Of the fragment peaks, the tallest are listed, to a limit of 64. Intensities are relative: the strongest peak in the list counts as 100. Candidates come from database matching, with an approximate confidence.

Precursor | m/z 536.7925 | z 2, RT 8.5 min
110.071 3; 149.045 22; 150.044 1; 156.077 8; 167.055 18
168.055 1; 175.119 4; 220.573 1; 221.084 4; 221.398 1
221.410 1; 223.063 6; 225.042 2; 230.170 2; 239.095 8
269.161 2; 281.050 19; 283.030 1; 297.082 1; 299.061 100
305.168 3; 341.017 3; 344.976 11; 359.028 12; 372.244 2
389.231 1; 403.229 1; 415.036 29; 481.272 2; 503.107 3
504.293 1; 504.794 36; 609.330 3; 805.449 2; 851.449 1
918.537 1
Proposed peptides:
  [TMT6plex]-AAPPNAM[Oxidation]R 90%
Elemental formula: C42[13C]4H78N13[15N]O13S
Calculated mass: 1071.5698 Da
Mass error: +0.6 ppm
Cleavages seen: 2 of 7
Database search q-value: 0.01
Ion assignments:
504.794: p-CH4SO++
175.119: y1
372.244: b2
230.170: intact tag

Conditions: Sample from Oceanidesulfovibrio marinus. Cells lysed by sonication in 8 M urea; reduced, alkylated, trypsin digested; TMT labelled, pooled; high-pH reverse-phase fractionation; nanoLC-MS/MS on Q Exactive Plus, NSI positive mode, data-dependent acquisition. Conditions of this sample: run type: fraction series; strain: CS1; material: cells. Enzymatic digestion was performed using trypsin. Instrument and fragmentation method: Q Exactive Plus, HCD.